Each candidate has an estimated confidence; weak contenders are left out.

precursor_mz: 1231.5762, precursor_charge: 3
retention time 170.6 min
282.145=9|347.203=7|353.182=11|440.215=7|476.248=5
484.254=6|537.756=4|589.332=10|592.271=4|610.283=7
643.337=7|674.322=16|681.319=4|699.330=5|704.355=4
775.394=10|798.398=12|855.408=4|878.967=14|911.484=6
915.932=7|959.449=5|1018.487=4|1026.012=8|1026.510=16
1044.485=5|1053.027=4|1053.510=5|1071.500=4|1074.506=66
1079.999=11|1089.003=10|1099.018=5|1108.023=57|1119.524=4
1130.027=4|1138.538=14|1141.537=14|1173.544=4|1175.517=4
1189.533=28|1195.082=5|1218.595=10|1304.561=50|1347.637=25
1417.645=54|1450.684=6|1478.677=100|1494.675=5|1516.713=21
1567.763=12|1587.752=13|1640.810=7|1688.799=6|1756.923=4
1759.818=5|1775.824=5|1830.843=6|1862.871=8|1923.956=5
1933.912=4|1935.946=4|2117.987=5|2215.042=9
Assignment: MQNLRPDYTVEMPP(+15.99)AASSTAVLDDPSDADLEATR (0.45); MQNLRPDYTVEM(+15.99)PPAASSTAVLDDPSDADLEATR (0.40); MQNLRPDYTVEMP(+15.99)PAASSTAVLDDPSDADLEATR (0.10)
Too few site-determining ions to place the modification firmly.
Assigned peaks (top candidate):
282.15	PP(+15.99)A internal
347.20	y_3
353.18	PP(+15.99)AA internal
440.22	PP(+15.99)AAS internal
476.25	y_4
537.76	y_10^2
589.33	y_5
643.34	b_5
674.32	b_11^2
704.36	y_6
775.39	y_7
855.41	b_7
915.93	b_16^2
959.45	b_17^2
1018.49	b_8
1044.49	b_19-H2O^2
1074.51	y_10
1080.00	b_20-H2O^2
1089.00	b_20^2
1099.02	y_22-H2O^2
1108.02	y_22^2
1119.52	b_9
1130.03	b_21-NH3^2
1138.54	b_21^2
1173.54	y_23^2
1189.53	y_11
1195.08	b_22^2
1218.60	b_10
1304.56	y_12
1347.64	b_11
1417.65	y_13
1450.68	a_12
1478.68	b_12
1516.71	y_14
1587.75	y_15
1759.82	b_15
1775.82	y_17
1830.84	b_16
1862.87	y_18
1933.91	y_19
2117.99	y_21
2215.04	y_22

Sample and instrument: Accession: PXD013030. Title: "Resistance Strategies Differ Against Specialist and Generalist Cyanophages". Recorded for this sample: organism: Synechococcus; treatment: cyanophage infection. Peptides were produced with trypsin as the protease. The mass spectrometer used was Q Exactive, with HCD as the fragmentation method.